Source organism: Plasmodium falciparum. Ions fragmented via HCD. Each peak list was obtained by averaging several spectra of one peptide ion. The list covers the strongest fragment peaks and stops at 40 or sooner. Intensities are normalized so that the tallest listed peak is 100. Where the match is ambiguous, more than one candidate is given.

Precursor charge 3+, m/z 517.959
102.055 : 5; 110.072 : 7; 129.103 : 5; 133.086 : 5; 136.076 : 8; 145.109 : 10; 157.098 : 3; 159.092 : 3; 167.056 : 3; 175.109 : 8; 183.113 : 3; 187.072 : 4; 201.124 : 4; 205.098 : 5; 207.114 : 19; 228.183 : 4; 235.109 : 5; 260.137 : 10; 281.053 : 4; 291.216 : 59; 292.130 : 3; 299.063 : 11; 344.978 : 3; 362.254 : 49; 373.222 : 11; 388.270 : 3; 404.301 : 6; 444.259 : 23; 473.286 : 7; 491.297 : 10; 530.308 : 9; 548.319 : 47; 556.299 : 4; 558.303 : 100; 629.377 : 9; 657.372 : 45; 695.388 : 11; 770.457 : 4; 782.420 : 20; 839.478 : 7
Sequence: (+144.10)-DLANVLSFGEAK(+144.10)
Estimated probability: 99%
Other possibilities: nothing close
Mods: an iTRAQ 4-plex tag on the N-terminus and an iTRAQ 4-plex tag on K12
Monoisotopic mass: 1550.8548 Da
Ions assigned: 102.055 -> E immonium | 145.109 -> intact tag | 183.113 -> internal-LS-H2O | 187.072 -> internal-GE | 201.124 -> internal-LS | 205.098 -> internal-FG | 207.114 -> internal-SF-CO | 235.109 -> internal-SF | 260.137 -> b1+ | 291.216 -> y1+ | 292.130 -> internal-SFG | 362.254 -> y2+ | 373.222 -> b2+ | 444.259 -> b3+ | 473.286 -> y3-H2O+ | 491.297 -> y3+ | 530.308 -> y4-H2O+ | 548.319 -> y4+ | 558.303 -> b4+ | 629.377 -> a5+ | 657.372 -> b5+ | 695.388 -> y5+ | 770.457 -> b6+ | 782.420 -> y6+ | 839.478 -> b7-H2O+